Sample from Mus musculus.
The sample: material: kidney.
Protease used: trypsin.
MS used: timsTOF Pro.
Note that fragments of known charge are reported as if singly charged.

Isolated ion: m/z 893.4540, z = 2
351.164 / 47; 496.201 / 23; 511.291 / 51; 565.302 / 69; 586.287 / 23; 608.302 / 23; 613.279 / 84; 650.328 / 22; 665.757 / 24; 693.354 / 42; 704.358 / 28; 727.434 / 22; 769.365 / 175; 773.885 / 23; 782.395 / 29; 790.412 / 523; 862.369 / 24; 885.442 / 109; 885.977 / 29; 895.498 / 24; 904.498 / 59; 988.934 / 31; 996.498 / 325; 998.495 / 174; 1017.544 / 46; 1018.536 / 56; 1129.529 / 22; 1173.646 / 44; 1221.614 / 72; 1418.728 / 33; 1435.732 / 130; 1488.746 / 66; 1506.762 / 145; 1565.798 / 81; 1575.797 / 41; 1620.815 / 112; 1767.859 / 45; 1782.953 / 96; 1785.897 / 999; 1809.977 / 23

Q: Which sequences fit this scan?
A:
- AHSSMVGVNLPQK(hib)AGGF [highly likely]

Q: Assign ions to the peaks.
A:
351.164: y4
496.201: b5-H2O
511.291: int(PQK(hib)A)
565.302: y5
613.279: b6
693.354: y6
769.365: b8
773.885: b15-NH3 2+
782.395: b15 2+
790.412: y7
996.498: b10
1017.544: y9
1173.646: y11
1221.614: b12
1418.728: b13-NH3
1435.732: b13
1488.746: b14-H2O
1506.762: b14
1620.815: b16
1785.897: prec

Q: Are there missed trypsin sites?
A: There are none.

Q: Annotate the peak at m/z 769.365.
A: m/z 769.365: b8, the first 8 residues (AHSSMVGV), charge 1+.